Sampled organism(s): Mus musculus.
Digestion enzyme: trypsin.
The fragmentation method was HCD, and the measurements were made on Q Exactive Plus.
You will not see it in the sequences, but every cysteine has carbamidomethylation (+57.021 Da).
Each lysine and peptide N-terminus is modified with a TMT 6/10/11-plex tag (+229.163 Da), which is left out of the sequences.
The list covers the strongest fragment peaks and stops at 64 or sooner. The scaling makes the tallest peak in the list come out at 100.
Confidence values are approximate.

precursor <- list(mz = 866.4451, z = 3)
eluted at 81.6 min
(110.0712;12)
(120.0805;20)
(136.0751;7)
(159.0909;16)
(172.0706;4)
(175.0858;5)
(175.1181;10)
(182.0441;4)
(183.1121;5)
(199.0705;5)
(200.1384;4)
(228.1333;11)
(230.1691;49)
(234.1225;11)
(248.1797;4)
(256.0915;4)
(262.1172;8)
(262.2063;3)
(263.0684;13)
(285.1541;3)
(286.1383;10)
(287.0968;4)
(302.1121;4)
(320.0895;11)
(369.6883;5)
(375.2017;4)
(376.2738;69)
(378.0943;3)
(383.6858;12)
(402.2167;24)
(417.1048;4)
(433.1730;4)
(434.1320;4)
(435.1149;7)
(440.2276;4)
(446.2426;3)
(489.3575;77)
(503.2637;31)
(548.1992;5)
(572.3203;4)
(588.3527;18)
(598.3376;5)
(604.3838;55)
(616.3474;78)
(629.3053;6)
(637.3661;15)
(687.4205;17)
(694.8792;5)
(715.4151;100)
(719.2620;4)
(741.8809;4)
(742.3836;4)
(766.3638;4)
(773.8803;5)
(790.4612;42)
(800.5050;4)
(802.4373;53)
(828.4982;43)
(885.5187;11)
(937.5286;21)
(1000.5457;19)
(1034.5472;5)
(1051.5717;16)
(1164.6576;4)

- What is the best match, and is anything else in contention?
  GDTLVLGDM(ox)DGNLNFWDLK, probability 99%

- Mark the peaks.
  immonium F 120.0805, immonium W 159.0909, int GN 172.0706, int NL-CO 200.1384, int NL 228.1333, intact tag 230.1691, int NF-CO 234.1225, int NF 262.1172, int DM(ox) 263.0684, int GNL 285.1541, int LGD 286.1383, int DGN 287.0968, int WD 302.1121, int GDM(ox) 320.0895, int LNF 375.2017, y1 376.2738, int DM(ox)D 378.0943, b2 402.2167, int LGDM(ox) 433.1730, int M(ox)DGN 434.1320, int GDM(ox)D 435.1149, y2 489.3575, b3 503.2637, a4 588.3527, b4-H2O 598.3376, y3 604.3838, b4 616.3474, a5 687.4205, b5 715.4151, y4 790.4612, a6 800.5050, b6 828.4982, b7 885.5187, y5 937.5286, b8 1000.5457, y6-NH3 1034.5472, y6 1051.5717, y7 1164.6576

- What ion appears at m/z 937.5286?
  The ion y5 gives the peak at m/z 937.5286; it corresponds to the last 5 residues (FWDLK), charge 1+.

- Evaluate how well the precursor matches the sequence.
  Taking 866.4489 as the calculated m/z, the error equals -4.4 ppm.

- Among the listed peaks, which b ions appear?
  b2, b3, b4, b5, b6, b7 and b8.

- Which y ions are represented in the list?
  y1, y2, y3, y4, y5, y6 and y7.